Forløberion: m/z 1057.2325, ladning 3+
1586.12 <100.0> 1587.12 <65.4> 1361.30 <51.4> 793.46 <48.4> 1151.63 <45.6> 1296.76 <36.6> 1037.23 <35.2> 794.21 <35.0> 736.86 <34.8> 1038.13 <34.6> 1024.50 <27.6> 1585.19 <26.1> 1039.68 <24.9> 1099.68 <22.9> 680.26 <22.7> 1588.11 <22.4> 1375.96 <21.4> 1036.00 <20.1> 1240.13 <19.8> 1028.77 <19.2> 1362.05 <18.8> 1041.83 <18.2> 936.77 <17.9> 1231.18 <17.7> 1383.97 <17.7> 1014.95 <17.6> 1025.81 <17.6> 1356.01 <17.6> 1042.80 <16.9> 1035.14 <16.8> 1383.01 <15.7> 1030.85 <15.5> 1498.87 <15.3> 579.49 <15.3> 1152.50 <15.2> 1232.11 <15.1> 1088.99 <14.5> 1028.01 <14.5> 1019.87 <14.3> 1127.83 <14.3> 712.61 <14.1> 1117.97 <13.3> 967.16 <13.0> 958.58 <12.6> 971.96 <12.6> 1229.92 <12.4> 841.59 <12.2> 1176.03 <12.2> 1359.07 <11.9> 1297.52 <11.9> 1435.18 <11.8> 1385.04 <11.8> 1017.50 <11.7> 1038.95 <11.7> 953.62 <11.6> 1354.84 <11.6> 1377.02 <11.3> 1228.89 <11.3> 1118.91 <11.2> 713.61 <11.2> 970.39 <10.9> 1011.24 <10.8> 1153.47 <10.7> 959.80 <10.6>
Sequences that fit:
* IPHLVELGVTAVELLPIFEYDELEFQR | 0.99
Modified residues: none
Precursor mass error: +0.3 ppm
Matched intensity: 37%
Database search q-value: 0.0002
Neutral mass: 3168.676 Da
Peak annotations: y4 = 579.49 | b13^2+ = 680.26 | b14^2+ = 736.86 | b15^2+ = 793.46 | y7 = 936.77 | b18^2+ = 971.96 | b10-H2O = 1041.83 | y8 = 1099.68 | b20^2+ = 1117.97 | y9 = 1228.89 | b12 = 1229.92 | b22^2+ = 1240.13 | b13 = 1359.07 | y10 = 1375.96 | y10 isotope = 1377.02 | b15 = 1585.19 | y12 = 1586.12 | y12 isotope = 1587.12

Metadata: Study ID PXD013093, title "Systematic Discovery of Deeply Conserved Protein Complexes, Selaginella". Species of origin: Selaginella moellendorffii. Experimental condition: run type: fraction series; material: green tissue; extract: native protein extract, size exclusion chromatography; fraction: SEC fraction 23. Protease used: trypsin. The mass spectrometer was Orbitrap Fusion Lumos. The fragment scans are low resolution (about ±0.5 m/z).